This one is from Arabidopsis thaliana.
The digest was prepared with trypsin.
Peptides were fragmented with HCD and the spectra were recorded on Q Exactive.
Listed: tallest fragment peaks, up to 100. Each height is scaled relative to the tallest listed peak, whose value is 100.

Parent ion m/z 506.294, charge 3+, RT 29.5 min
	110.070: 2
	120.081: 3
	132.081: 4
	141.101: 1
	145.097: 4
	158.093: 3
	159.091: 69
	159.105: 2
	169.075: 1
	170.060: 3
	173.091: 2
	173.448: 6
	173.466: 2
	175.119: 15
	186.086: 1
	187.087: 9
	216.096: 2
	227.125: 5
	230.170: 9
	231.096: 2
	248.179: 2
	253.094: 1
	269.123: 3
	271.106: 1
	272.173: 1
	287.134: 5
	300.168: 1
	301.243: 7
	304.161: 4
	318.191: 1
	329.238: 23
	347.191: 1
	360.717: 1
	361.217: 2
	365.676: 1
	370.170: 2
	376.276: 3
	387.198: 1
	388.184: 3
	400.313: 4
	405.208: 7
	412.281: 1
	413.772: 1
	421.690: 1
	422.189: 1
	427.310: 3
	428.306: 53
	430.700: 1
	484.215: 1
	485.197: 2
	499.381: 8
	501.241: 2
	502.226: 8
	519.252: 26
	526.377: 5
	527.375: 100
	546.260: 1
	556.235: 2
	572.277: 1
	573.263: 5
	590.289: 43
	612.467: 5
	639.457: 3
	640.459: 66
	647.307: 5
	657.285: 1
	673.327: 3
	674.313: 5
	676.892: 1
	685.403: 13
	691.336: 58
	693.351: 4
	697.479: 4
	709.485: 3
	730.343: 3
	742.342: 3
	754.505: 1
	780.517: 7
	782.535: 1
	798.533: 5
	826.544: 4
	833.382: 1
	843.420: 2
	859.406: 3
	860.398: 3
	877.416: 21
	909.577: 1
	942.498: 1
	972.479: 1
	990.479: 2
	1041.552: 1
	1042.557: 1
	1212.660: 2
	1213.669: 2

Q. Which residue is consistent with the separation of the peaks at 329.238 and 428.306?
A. A residue mass of 99.068, that of valine (V), matches the observed gap of 99.068.

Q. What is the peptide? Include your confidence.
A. [+229.1629]-VVVLWTANTER
Match confidence: very high, 99%

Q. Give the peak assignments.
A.
145.097,TA-CO internal
158.093,y1-NH3
159.091,Imm-W
173.091,TA internal
175.119,y1
186.086,AN internal
216.096,NT internal
230.170,intact tag
231.096,TE internal
272.173,LW-CO internal
287.134,y2-NH3
300.168,LW internal
301.243,a1
304.161,y2
329.238,b1
387.198,y3-H2O
388.184,y3-NH3
400.313,a2
405.208,y3
428.306,b2
430.700,y7-NH3^2+
499.381,a3
501.241,y4-H2O
502.226,y4-NH3
519.252,y4
527.375,b3
572.277,y5-H2O
573.263,y5-NH3
590.289,y5
612.467,a4
640.459,b4
673.327,y6-H2O
674.313,y6-NH3
691.336,y6
826.544,b5
859.406,y7-H2O
877.416,y7
909.577,b6-H2O
972.479,y8-H2O

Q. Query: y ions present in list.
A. y1, y2, y3, y4, y5, y6 and y7.

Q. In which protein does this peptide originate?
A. Probable inositol 3-phosphate synthase isozyme 3 (IPS3, Q9LX12), residues 225 to 235 (shared; other genes: 7).

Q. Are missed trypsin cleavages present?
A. No missed sites.

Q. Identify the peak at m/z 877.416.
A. At m/z 877.416: y7, corresponding to the last 7 residues (WTANTER), charge 1+.